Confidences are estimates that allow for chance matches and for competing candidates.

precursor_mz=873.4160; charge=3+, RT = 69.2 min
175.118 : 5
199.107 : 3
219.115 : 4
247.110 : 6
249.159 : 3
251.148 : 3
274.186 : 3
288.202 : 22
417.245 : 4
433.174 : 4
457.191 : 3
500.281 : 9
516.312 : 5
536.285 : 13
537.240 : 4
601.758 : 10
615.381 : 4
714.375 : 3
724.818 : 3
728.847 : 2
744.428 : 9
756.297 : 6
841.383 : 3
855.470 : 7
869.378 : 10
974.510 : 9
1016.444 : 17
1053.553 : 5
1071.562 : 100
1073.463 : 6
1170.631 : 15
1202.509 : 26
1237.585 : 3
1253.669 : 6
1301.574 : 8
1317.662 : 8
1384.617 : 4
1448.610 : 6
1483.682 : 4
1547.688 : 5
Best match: LHNM(+15.99)EDLFGEVM(+15.99)VPTEEVVEIR
ID confidence: very high
Modifications: oxidation on M4 and oxidation on M12
Molecular formula: C113H180N28O39S2
Share of listed intensity explained: 92%
Bond coverage: 16 of 21
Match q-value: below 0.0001
Neutral mass: 2617.226 Da
Order not shown by the fragments: L1-H2, N3-D6, T15-E16
Identified fragments: 1071.562: y9, 1202.509: b10, 288.202: y2, 1016.444: b8, 1170.631: y10, 536.285: y9++, 869.378: b7, 601.758: b10++, 974.510: y8, 744.428: y6, 1317.662: y11, 1301.574: b11, 1448.610: b12, 247.110: int. VM(+15.99), 1073.463: b9, 1253.669: y11-CH4SO, 756.297: b6, 175.118: y1, 516.312: y4, 1547.688: b13, 1053.553: y9-H2O, 1384.617: b12-CH4SO, 537.240: b9++, 219.115: int. VM(+15.99)-CO, 433.174: int. GEVM(+15.99), 1483.682: b13-CH4SO, 417.245: y3, 615.381: y5, 199.107: int. PT, 457.191: int. PTEE, 1237.585: b11-CH4SO, 841.383: a7, 251.148: b2

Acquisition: The proteins were cleaved with trypsin. MS2 spectra: HCD, acquired on Orbitrap Fusion Lumos.